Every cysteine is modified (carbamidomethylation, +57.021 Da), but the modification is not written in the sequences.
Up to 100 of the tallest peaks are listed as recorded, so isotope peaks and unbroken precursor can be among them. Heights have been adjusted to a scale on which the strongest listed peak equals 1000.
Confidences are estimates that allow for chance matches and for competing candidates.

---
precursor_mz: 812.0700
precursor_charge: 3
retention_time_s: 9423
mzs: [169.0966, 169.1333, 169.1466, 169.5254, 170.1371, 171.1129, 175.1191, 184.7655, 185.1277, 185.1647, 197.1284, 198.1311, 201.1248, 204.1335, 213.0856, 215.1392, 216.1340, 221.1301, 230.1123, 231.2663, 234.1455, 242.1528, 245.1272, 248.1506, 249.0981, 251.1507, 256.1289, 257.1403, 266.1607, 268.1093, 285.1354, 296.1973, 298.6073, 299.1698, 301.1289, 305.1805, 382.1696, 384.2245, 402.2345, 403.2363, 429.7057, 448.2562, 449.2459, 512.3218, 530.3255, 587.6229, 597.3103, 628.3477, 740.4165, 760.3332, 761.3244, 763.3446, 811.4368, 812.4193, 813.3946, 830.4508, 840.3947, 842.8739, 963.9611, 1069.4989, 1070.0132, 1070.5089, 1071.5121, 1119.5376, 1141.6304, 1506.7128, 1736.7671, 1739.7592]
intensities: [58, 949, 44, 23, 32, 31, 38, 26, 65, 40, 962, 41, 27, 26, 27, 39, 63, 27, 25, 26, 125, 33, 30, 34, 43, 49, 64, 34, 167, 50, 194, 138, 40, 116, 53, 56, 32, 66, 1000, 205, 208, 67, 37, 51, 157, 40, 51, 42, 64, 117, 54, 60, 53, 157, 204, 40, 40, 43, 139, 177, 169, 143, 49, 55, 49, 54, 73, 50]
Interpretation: VPVPDERFDFLCQ[+0.9840]YHKPASK
How sure: 0.75
Runners-up: VPVPDERFDFLCQYHKPASK picked at isotope +1, 0.15
Deamidation and a 13C precursor both add about 1 Da.
Taxon: Homo sapiens
Measured neutral mass: 2433.188 Da
Identified fragments, assuming the first: y2 +SK at 234.15, y3 +A at 305.18, y4 +P at 402.23, y5 +K at 530.33, y7 +YH at 830.45, y9 +CQ[+0.9840] at 1119.54, y15 2+ at 963.96, b2 +VP at 197.13, b3 +V at 296.20, y2-H2O at 216.13, y4-H2O at 384.22, y5-H2O at 512.32, a2 at 169.13, PA internal at 169.10, PD internal at 213.09, PAS internal at 256.13, HK internal at 266.16, YH internal at 301.13, a2 M+1 at 170.14, b2 M+1 at 198.13, y4 M+1 at 403.24

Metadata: Organism: Homo sapiens. Sample conditions: material: eutopic endometrial stromal cells; method: SILAC spike-in standard, Q Exactive LC-MS/MS. Proteins were digested with trypsin. The peptide ions were fragmented by HCD.